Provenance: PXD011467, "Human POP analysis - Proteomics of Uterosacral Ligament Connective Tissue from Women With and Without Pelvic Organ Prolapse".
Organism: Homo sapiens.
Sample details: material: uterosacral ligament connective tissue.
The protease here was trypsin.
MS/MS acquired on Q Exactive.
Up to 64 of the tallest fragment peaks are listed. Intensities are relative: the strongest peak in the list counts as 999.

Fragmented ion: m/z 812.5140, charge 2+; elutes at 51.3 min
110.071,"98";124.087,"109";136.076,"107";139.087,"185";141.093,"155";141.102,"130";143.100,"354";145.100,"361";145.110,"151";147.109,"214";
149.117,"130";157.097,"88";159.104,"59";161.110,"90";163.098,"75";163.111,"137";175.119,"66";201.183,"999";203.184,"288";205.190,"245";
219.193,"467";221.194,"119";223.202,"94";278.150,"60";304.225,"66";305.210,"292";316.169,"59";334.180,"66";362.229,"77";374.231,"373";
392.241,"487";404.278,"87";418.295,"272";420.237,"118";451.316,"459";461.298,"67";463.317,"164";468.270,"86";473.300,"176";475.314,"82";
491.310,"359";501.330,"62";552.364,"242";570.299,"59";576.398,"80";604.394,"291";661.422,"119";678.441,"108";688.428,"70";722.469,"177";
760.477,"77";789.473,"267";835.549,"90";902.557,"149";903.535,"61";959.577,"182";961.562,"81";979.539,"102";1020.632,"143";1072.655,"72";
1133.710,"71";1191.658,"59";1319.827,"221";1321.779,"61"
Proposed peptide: (itraq8)-SVLGQLGITK(itraq8)
Confidence: 99%
Mods: an iTRAQ 8-plex tag on the N-terminus and an iTRAQ 8-plex tag on K10
Formula: C59[13C]14H130N18[15N]2O20
Monoisotopic mass: 1623.0181 Da
Matched intensity: 35%
Bonds covered: 9 of 9
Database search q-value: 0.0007
Source protein: Alpha-1-antitrypsin (SERPINA1, P01009)
Position in protein: 325-334
Taxon: Homo sapiens
Neutral mass: 1623.013 Da
Residues the ladder does not order: none
Identified fragments: tag ion (305.210), b1+ (392.241), y1+ (451.316), a2+ (463.317), b2-H2O+ (473.300), b2+ (491.310), y2+ (552.364), a3+ (576.398), b3+ (604.394), b4+ (661.422), y4+ (722.469), b5+ (789.473), y5+ (835.549), b6+ (902.557), b7+ (959.577), y7+ (1020.632), b8+ (1072.655), y8+ (1133.710)